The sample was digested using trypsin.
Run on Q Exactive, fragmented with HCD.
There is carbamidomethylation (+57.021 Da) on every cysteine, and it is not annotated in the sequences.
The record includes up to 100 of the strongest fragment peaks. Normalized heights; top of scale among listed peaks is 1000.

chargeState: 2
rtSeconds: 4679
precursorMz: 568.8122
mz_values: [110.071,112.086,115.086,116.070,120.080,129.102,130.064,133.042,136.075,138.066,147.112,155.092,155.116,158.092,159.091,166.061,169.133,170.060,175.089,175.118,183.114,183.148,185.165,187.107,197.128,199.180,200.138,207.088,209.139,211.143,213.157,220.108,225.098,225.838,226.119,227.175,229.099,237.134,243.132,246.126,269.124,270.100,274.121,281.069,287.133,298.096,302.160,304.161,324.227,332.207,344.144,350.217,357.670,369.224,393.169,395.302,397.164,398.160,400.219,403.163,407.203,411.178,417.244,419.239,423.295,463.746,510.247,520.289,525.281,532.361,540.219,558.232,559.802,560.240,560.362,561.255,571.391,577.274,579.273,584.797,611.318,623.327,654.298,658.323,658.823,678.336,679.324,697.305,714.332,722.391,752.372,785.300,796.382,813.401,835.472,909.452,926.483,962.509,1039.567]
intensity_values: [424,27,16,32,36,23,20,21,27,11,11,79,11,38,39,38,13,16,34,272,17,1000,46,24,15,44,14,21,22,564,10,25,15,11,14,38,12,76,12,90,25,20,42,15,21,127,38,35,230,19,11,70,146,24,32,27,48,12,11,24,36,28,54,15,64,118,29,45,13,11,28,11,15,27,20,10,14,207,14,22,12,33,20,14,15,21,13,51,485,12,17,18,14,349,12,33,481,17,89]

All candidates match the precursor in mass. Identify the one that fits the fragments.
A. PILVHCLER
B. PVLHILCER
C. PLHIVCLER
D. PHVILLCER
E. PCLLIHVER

The answer is PILVHCLER, option A. Ion types: b and y; matched: 16 for A, 9 for B, 11 for C, 8 for D and 6 for E.

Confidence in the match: 99%
Annotation: 175.118 y1, 304.161 y2, 417.244 y3, 577.274 y4, 714.332 y5, 357.670 y5 2+, 813.401 y6, 407.203 y6 2+, 926.483 y7, 463.746 y7 2+, 1039.567 y8, 520.289 y8 2+, 211.143 b2, 324.227 b3, 423.295 b4, 962.509 b8, 158.092 y1-NH3, 287.133 y2-NH3, 400.219 y3-NH3, 697.305 y5-NH3, 796.382 y6-NH3, 909.452 y7-NH3, 183.148 a2, 395.302 a4, 185.165 LV-CO internal, 199.180 IL-CO internal, 209.139 VH-CO internal, 213.157 LV internal, 227.175 IL internal, 237.134 VH internal, 243.132 LE internal, 246.126 CL-CO internal, 270.100 HC-CO internal, 274.121 CL internal, 298.096 HC internal, 350.217 LVH internal, 397.164 VHC internal, 403.163 CLE internal, 411.178 HCL internal, 510.247 LVHC internal, 540.219 HCLE internal, 110.071 immonium H, 112.086 immonium R-NH3, 133.042 immonium C(cam)